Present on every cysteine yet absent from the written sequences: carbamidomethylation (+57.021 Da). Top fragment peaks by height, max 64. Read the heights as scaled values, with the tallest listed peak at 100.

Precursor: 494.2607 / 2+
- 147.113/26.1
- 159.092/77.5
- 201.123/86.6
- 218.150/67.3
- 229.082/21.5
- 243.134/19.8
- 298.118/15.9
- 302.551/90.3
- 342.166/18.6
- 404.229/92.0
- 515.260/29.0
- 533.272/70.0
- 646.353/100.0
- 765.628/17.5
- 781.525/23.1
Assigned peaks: 147.113 = y1, 218.150 = y2, 404.229 = y3, 533.272 = y4, 646.353 = y5, 229.082 = b2, 342.166 = b3, 201.123 = y2-17, 515.260 = y4-18, 243.134 = internal LE, 159.092 = immonium W
Peptide call: (ac)-ADLLEWAK (confidence 99%)
Mods: acetylation on the N-terminus; Molecular formula: C46H70N10O14; Precursor error: -0.5 ppm; Bonds covered: 6 of 7; Source protein: lactoylglutathione lyase (KK1_004543, A0A151SU07); Residues: 2-9; Measured neutral mass: 986.507 Da; Order not shown by the fragments: A1-D2

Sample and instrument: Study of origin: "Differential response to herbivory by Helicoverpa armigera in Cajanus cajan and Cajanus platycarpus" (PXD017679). The sample is from Cajanus cajan. The sample: material: leaf. Proteins were digested with trypsin. For these measurements the instrument was Q Exactive HF.